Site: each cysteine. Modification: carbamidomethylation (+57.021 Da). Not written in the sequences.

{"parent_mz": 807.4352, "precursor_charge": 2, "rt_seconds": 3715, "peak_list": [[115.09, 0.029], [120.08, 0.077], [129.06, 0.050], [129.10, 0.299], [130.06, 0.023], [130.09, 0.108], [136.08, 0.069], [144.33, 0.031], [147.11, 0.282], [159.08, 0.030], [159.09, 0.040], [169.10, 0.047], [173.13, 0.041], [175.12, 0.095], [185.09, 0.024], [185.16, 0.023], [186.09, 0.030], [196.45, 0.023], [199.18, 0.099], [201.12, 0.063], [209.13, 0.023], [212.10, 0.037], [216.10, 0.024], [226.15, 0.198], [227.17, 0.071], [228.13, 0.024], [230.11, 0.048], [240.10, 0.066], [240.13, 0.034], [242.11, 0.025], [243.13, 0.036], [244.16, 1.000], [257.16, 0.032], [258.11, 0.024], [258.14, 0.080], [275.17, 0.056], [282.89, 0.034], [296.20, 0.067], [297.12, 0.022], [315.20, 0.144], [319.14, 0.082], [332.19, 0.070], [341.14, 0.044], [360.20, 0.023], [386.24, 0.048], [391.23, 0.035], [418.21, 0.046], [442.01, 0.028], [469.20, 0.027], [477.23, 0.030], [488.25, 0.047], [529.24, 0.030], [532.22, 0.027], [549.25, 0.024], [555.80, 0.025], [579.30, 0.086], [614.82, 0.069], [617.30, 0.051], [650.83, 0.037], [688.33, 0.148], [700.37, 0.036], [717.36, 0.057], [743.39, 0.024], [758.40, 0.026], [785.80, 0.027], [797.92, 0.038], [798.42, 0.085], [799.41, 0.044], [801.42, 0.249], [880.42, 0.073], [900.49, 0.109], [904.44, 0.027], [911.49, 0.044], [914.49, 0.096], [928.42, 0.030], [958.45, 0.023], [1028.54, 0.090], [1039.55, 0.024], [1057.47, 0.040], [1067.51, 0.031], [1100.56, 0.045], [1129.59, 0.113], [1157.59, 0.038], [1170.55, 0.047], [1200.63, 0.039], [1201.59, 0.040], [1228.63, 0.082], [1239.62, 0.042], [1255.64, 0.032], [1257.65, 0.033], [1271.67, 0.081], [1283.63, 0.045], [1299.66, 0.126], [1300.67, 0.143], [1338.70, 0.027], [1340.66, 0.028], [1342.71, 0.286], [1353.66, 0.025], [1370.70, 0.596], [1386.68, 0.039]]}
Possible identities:
#1 VTIVSREEWGAAAPK (confident)
Modifications: none; Molecular formula: C72H116N20O22; Error: -0.9 ppm; Explained intensity: 59%; Bonds covered: 10 of 14; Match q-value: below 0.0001; Protein match: Peptidoglycan recognition protein 5 (pglyrp5, A0A671V1U8); Neutral mass: 1612.856 Da
Fragment matches: 244.16 = y2, 1370.70 = b13, 129.10 = y1-H2O, 1342.71 = a13, 147.11 = y1, 226.15 = y2-H2O, 315.20 = y3, 1300.67 = y12, 1299.66 = b12, 1129.59 = a10, 130.09 = y1-NH3, 914.49 = b8, 579.30 = b10(2+), 798.42 = parent-H2O(2+), 1228.63 = b11, 1271.67 = a12, 614.82 = b11(2+), 296.20 = b3-H2O, 201.12 = b2, 129.06 = internal-GA, 386.24 = y4, 169.10 = internal-AP, 1283.63 = y12-NH3, 1100.56 = b9, 173.13 = a2, 159.09 = immonium W, 1201.59 = y11, 1200.63 = a11, 1157.59 = b10, 650.83 = y12(2+), 700.37 = y7, 240.13 = internal-AAP, 1353.66 = b13-NH3

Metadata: Biological source: Sparus aurata. Sample conditions: material: skin mucus; treatment: hypoxia. Digestion protease: trypsin. Spectrometer: Q Exactive.